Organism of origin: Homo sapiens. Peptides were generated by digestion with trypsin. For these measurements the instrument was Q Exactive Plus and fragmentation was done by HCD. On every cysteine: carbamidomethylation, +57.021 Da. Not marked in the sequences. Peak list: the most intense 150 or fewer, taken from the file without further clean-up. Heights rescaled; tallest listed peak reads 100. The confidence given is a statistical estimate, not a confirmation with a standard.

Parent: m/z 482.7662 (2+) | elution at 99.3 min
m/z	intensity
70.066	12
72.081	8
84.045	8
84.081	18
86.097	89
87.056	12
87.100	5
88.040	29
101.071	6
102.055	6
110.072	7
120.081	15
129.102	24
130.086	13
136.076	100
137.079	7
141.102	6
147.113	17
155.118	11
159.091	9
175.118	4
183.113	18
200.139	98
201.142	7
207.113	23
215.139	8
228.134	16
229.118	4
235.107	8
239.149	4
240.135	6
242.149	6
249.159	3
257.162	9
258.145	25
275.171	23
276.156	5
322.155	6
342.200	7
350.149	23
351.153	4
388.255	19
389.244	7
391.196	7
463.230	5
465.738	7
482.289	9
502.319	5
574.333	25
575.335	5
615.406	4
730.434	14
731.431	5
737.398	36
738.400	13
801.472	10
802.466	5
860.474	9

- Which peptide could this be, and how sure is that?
    NLYWIQK (confidence 99%)

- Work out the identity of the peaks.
  147.113 (y(1)); 275.171 (y(2)); 388.255 (y(3)); 574.333 (y(4)); 737.398 (y(5)); 228.134 (b(2)); 391.196 (b(3)); 129.102 (y(1)-H2O); 130.086 (y(1)-NH3); 257.162 (y(2)-H2O); 258.145 (y(2)-NH3); 87.056 (a(1)); 200.139 (a(2)); 242.149 (int. IQ); 322.155 (int. YW-CO); 350.149 (int. YW); 463.230 (int. LYW); 84.045 (Q-NH3 immonium); 84.081 (K-NH3 immonium); 86.097 (L/I immonium); 101.071 (Q immonium); 136.076 (Y immonium); 159.091 (W immonium); 87.100 (L/I immonium+i); 137.079 (Y immonium+i); 201.142 (a(2)+i); 351.153 (int. YW+i); 575.335 (y(4)+i); 738.400 (y(5)+i)

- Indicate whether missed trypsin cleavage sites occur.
  It has none.

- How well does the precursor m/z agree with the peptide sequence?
  Computed m/z 482.7662, giving 0.0 ppm error.

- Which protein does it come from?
  N-acetyltaurine hydrolase (PTER, Q96BW5), residues 56 to 62.